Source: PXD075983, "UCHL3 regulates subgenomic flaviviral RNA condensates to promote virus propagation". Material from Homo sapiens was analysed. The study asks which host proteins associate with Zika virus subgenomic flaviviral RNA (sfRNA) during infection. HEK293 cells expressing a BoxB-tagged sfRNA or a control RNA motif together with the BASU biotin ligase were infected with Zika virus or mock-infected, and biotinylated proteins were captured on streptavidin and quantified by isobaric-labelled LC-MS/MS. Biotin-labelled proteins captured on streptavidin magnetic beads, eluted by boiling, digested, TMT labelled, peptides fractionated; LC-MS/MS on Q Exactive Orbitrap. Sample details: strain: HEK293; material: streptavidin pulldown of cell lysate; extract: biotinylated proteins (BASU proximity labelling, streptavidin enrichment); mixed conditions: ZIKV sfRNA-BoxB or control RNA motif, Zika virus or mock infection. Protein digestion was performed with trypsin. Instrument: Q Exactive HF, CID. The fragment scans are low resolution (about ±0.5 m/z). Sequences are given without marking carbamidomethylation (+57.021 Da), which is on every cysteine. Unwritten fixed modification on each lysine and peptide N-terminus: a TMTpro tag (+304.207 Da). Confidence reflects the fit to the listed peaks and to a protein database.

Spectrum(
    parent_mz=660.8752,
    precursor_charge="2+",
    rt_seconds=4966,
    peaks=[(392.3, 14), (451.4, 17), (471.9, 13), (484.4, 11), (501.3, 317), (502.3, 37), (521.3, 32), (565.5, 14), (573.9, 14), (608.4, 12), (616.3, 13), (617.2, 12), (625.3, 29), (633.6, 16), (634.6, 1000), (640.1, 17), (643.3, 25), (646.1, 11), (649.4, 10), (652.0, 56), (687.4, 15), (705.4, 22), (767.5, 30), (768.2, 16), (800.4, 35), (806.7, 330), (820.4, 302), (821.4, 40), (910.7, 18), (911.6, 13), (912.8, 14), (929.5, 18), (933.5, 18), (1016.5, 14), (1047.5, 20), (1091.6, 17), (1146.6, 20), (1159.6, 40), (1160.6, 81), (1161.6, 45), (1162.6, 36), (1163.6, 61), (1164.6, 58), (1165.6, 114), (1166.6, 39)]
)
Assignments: {"501.3": "y4", "502.3": "y4 M+1", "521.3": "b2", "652.0": "precursor-18^2", "705.4": "b4", "800.4": "y7", "820.4": "b5", "821.4": "b5 M+1", "933.5": "b6", "1047.5": "b7", "1146.6": "b8"}
Sequences that fit:
- SEIADLNVR [99%]
Mods: only the fixed ones; Monoisotopic mass: 1319.7370 Da; Mass error: -0.8 ppm; Intensity explained: 29%; Bond coverage: 6 of 8; Source protein: Keratin, type II cytoskeletal 80 (KRT80, Q6KB66); Position in protein: 297-305